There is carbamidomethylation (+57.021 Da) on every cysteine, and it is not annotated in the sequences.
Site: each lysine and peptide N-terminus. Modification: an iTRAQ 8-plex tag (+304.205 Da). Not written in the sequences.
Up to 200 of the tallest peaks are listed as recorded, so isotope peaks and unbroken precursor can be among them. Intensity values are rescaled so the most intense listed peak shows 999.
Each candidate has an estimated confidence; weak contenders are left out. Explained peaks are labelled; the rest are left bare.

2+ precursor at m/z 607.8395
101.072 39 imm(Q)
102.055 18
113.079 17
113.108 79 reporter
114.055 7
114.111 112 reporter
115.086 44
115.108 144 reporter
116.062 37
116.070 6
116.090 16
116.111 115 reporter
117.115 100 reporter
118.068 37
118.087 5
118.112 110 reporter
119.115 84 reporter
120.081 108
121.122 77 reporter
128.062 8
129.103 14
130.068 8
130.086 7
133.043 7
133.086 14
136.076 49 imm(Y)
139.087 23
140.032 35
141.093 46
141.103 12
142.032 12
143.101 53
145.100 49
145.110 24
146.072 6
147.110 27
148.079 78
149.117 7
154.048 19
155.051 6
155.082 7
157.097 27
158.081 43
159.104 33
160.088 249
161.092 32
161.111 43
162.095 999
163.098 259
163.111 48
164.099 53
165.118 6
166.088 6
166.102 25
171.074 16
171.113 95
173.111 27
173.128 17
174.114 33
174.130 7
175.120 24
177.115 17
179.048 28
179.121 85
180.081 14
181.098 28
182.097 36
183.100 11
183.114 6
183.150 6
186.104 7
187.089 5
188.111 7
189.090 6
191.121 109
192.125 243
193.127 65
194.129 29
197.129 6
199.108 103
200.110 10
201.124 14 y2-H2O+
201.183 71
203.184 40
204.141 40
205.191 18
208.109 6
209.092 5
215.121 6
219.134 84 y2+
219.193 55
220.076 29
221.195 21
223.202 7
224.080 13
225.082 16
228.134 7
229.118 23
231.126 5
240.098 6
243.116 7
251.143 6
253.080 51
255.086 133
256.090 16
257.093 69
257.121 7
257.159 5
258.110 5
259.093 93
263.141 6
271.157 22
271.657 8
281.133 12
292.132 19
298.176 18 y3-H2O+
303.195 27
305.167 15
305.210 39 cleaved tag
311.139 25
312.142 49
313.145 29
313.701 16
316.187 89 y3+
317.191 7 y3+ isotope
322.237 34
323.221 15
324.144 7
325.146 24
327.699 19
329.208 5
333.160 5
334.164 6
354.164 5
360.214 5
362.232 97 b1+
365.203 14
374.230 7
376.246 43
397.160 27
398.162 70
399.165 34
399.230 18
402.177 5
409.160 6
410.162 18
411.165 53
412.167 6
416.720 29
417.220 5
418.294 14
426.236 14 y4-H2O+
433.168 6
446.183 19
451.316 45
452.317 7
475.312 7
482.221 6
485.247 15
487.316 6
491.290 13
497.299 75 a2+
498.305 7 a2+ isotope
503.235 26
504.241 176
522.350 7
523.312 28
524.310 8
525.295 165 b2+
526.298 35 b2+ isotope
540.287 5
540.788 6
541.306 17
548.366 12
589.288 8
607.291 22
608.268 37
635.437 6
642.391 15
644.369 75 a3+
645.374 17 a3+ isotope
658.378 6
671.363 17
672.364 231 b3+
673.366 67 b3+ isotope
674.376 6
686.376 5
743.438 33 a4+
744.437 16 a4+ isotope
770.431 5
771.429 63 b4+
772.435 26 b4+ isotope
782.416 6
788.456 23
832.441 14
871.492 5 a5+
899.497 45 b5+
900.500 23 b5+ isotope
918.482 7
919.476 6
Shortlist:
1. GYFVQPTV (confidence 98%)
Modifications: only the fixed ones
Chemical formula: C51[13C]7H87N12[15N]O15
Mass error: -0.4 ppm
Intensity explained: 27%
Backbone bonds with an ion: 6 of 7
Taxon: Homo sapiens
Observed mass: 1213.664 Da
Termini: one end was not made by the enzyme
Stretches of unproven order: T7-V8

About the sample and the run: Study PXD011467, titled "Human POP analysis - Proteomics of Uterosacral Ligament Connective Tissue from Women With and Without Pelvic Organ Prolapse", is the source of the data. Sample: Homo sapiens. The sample: material: uterosacral ligament connective tissue. The proteins underwent trypsin digestion. MS used: Q Exactive.